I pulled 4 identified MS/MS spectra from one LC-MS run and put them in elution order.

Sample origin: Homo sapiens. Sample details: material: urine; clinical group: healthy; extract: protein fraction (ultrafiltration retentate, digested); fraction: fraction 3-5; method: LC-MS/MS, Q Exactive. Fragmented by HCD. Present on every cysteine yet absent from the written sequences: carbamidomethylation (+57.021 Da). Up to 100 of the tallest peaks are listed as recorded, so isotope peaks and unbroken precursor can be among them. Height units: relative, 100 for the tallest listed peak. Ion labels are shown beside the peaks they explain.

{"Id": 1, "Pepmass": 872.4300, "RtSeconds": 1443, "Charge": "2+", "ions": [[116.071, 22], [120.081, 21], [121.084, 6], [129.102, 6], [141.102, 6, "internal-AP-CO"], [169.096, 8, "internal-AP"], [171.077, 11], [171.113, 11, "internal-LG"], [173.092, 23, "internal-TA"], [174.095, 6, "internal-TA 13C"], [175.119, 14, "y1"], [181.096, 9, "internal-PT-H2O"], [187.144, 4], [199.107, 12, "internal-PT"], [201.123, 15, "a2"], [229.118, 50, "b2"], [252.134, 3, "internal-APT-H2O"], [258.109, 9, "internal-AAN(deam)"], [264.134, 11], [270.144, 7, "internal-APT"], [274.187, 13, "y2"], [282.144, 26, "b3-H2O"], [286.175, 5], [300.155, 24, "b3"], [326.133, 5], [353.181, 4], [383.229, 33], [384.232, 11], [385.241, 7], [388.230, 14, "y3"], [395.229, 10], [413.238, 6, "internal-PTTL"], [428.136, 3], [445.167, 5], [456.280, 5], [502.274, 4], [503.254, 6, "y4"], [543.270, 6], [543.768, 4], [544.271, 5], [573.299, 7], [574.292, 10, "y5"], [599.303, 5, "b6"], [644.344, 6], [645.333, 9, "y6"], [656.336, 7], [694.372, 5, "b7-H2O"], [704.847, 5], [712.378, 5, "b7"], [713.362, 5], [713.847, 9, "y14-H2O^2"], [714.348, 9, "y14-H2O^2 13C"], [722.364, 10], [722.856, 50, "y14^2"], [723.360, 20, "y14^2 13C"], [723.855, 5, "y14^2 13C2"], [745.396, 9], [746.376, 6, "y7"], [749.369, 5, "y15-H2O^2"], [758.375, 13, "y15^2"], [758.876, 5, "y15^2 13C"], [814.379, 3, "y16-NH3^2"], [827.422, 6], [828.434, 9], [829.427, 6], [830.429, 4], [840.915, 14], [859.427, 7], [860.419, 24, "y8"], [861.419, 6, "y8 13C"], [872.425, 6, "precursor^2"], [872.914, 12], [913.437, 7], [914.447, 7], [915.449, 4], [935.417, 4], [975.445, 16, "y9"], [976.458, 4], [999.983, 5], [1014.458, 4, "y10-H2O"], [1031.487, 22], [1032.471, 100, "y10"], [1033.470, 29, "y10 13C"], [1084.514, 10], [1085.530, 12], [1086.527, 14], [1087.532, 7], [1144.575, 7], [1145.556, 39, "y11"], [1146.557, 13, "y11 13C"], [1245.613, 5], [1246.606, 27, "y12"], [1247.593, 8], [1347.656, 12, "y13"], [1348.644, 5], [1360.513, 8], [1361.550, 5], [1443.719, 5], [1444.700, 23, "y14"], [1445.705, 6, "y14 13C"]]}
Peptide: VEAPTTLGDNTAAN(deam)NVR (90%); VEAPTTLGDNTAANN(deam)VR (5%)

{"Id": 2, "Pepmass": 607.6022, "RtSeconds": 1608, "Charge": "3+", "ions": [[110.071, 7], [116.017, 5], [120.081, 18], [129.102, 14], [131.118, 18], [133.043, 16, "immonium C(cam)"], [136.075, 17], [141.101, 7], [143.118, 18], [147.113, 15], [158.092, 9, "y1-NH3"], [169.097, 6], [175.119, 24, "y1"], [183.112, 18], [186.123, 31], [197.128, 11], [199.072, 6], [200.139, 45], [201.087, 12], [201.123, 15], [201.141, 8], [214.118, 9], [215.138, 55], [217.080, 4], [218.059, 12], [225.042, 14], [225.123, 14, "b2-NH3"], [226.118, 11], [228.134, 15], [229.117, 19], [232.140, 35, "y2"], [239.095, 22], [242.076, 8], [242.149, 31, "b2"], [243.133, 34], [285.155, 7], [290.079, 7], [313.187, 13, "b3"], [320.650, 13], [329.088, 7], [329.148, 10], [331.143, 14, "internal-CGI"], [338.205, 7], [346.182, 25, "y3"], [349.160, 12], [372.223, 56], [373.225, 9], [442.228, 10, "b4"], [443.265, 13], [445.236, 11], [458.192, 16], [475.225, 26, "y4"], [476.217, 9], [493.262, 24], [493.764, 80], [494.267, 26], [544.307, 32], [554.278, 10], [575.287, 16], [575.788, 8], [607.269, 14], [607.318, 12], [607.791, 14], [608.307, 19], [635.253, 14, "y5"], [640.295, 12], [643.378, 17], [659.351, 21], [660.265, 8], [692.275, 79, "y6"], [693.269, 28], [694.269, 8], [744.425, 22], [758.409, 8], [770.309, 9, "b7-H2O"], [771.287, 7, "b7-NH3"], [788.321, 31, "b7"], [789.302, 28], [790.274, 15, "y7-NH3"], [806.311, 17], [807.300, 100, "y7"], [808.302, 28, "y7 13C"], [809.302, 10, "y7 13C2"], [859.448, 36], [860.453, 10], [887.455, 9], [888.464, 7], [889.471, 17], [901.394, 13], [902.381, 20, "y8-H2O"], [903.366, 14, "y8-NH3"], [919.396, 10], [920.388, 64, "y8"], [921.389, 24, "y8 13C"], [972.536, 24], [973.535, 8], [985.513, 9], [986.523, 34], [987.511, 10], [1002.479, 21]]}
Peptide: LQAEECGILN(deam)GCENGR (99%)

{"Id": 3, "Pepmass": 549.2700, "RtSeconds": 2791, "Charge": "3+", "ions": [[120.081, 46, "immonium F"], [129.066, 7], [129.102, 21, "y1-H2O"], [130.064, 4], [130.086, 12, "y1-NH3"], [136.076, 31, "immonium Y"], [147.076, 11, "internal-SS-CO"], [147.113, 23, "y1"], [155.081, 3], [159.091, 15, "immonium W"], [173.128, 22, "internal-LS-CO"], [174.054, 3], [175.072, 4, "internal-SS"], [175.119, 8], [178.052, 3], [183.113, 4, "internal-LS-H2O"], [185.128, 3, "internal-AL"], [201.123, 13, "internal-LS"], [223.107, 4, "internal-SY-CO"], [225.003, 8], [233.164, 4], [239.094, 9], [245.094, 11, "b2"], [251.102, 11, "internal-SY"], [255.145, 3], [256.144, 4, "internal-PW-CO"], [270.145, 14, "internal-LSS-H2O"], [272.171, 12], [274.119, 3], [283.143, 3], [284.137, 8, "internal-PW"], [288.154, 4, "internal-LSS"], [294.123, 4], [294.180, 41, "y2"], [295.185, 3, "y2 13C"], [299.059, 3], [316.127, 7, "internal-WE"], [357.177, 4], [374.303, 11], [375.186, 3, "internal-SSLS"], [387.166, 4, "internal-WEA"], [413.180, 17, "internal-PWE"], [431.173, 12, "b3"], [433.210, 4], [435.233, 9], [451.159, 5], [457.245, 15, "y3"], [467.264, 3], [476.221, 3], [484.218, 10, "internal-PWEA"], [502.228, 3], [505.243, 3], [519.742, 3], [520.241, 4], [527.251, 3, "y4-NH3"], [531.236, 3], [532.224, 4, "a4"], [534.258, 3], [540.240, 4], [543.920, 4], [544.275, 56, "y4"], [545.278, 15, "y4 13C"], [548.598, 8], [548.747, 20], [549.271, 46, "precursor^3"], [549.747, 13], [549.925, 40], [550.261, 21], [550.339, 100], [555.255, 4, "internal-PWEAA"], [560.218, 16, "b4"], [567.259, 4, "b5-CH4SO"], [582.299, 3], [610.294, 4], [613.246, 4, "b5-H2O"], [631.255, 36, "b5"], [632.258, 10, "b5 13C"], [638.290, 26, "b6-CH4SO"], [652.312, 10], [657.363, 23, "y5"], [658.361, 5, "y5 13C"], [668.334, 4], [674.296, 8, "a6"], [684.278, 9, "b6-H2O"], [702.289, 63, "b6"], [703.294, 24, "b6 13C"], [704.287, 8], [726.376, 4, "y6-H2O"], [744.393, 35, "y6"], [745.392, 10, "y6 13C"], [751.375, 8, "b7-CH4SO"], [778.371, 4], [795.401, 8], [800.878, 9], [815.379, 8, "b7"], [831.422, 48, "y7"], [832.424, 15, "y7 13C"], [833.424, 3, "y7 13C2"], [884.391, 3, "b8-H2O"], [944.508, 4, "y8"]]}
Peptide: M(ox)PWEAALSSLSYFK (99%)

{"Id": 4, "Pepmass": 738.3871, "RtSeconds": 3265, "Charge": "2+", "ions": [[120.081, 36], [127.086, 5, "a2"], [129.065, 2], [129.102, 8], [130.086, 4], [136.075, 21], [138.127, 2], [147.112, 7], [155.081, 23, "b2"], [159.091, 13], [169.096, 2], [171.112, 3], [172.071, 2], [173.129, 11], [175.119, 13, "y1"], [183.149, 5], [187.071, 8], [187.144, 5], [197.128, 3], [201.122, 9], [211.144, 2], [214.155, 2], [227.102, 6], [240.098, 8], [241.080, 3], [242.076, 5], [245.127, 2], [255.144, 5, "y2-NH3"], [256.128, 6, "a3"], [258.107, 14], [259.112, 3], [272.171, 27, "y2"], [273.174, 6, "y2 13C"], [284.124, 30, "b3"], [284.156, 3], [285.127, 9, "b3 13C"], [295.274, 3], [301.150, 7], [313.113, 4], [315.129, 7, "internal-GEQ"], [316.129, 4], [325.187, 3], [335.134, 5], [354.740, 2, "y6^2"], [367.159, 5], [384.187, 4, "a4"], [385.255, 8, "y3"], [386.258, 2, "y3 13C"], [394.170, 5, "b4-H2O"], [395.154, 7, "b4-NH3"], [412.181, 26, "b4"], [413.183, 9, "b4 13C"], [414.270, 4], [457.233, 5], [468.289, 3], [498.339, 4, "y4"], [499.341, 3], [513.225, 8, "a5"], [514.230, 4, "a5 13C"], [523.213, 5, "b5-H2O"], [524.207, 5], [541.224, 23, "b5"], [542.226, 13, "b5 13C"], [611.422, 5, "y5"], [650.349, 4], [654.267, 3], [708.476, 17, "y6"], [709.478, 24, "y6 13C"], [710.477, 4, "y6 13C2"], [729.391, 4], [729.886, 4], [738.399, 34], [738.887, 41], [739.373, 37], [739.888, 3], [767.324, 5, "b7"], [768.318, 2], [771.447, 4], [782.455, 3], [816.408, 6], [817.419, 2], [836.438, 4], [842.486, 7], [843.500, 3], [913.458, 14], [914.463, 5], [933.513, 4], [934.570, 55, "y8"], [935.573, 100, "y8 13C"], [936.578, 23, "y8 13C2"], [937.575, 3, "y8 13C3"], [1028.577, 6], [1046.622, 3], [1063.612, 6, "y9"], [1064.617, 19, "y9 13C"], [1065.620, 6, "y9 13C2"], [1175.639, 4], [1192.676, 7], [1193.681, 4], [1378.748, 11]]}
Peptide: PGEQEPEPILIPR isolated at M+1 (90%)